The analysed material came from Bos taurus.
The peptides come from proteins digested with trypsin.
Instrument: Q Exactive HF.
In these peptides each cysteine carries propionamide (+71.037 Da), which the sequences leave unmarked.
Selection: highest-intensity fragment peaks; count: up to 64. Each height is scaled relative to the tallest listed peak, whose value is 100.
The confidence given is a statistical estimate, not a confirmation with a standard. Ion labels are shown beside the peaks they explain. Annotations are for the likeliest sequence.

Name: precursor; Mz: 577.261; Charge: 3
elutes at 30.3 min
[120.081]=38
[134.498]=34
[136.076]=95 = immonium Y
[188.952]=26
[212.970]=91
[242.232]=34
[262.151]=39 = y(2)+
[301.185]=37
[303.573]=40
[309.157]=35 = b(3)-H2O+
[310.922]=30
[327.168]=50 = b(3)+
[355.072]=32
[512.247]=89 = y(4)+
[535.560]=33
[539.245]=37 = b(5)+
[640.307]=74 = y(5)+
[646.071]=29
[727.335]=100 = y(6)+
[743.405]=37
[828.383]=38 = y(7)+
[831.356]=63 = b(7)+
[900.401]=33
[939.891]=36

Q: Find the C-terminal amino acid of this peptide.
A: R, that is, arginine.

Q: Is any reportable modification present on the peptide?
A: No modifications to list.

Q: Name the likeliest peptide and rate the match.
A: PTQPDYEATSQSYSR (confidence 0.99)

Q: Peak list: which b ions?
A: b3, b5 and b7.